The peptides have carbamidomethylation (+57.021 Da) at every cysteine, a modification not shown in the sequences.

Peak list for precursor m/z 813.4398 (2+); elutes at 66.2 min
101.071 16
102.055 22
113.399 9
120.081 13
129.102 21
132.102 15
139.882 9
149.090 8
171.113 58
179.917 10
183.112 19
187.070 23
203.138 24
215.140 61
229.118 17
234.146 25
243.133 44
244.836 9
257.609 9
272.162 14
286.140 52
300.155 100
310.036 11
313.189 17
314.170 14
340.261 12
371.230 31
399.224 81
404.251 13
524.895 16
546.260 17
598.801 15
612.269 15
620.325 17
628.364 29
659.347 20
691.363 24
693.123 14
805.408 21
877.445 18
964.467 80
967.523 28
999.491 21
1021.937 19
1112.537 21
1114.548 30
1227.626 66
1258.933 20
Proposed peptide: IGEVLM(ox)TTHPTVQAL
Conf.: fairly high, 90%
Modifications: oxidation on M6
Chemical formula: C71H120N18O23S
Calculated monoisotopic mass: 1624.8494 Da
Intensity explained: 51%
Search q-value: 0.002
Species: Drosophila melanogaster
Residues the ladder does not order: I1-G2, T7-H9, P10-T11, V12-Q13
Interpreted peaks: 132.102 y1; 203.138 y2; 628.364 y6; 967.523 y9; 1114.548 y10; 1227.626 y11; 171.113 b2; 300.155 b3; 399.224 b4; 659.347 b6; 598.801 b11++; 313.189 y3-H2O; 314.170 y3-NH3; 272.162 a3; 371.230 a4; 286.140 internal-GEV; 101.071 Q immonium; 102.055 E immonium

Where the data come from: Sampled organism(s): Drosophila melanogaster. Conditions of this sample: strain: w1118; material: sperm from seminal vesicles; time: 7 days old; medium: cornmeal medium. The digest was prepared with trypsin. What were the spectra measured on? Q Exactive.